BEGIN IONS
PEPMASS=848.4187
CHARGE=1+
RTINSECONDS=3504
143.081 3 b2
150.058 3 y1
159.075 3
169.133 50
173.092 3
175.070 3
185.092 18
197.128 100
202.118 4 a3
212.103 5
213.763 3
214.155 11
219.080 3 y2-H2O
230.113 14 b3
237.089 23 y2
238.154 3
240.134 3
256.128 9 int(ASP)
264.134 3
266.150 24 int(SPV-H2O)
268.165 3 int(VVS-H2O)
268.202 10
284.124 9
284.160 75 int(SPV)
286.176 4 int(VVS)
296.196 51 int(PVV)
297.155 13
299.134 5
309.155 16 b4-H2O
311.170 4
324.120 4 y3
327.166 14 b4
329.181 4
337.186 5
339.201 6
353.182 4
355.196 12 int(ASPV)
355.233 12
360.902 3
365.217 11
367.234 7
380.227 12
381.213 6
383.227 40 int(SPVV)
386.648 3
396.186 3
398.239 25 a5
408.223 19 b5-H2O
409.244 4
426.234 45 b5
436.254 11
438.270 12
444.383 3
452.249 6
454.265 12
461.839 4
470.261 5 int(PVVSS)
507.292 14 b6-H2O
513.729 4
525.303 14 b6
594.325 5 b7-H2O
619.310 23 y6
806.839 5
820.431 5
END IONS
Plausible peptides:
  AASPVVSSM	secure
Mods: none; Elemental formula: C35H61N9O13S; Precursor error: +0.6 ppm; Share of listed intensity explained: 54%; Bonds covered: 7 of 8; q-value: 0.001; Source protein: Protein SON (SON, P18583); Protein positions: 1767-1775

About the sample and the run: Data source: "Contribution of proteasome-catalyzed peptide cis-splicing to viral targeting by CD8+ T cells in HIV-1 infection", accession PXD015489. organism=Homo sapiens. Sample details: strain: CD4.221 HLA-C*03:03 transfectant; material: B cell line cells; treatment: HIV-1 NL4-3 infection; extract: HLA class I-bound peptides (W6/32 immunoprecipitation). The peptides under study were measured in the absence of a protease digestion step. Tandem mass spectra were obtained on Orbitrap Fusion Lumos.